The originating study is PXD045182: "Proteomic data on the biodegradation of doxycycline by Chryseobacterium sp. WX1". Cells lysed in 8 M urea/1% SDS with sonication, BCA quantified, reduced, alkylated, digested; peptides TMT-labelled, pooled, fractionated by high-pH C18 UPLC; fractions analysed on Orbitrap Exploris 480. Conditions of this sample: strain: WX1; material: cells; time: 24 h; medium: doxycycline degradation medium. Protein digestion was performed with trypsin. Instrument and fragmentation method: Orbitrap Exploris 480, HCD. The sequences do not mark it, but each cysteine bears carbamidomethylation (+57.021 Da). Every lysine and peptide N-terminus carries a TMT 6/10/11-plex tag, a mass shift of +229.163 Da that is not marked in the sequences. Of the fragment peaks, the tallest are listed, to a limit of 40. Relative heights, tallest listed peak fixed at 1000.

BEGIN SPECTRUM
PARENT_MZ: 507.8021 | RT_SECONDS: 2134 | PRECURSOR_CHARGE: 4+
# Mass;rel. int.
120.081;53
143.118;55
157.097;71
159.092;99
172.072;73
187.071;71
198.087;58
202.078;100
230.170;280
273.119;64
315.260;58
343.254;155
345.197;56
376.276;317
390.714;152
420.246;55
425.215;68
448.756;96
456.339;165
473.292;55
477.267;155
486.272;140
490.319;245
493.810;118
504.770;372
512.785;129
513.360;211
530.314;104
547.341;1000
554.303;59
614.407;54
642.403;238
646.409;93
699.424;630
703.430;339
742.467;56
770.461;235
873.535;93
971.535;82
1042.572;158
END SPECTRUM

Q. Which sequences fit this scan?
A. IIGEGASGGALGIGVGNK (confident)

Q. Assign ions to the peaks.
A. [(547.341, "y3"), (699.424, "b5"), (703.430, "y5"), (376.276, "y1"), (230.170, "cleaved tag"), (490.319, "y2"), (642.403, "b4"), (770.461, "b6"), (513.360, "b3"), (456.339, "b2"), (1042.572, "b10"), (343.254, "b1"), (493.810, "y8^2"), (530.314, "y3-NH3"), (873.535, "y7"), (646.409, "y4"), (971.535, "b9"), (172.072, "internal GN"), (157.097, "internal GV"), (187.071, "internal GE"), (273.119, "internal GASG"), (315.260, "a1"), (742.467, "a6"), (473.292, "y2-NH3"), (614.407, "a4")]

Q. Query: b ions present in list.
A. b1, b2, b3, b4, b5, b6, b9 and b10.

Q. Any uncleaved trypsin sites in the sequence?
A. No site was missed.

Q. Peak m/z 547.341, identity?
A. The peak at m/z 547.341 comes from y3, that is, the last 3 residues (GNK), charge 1+.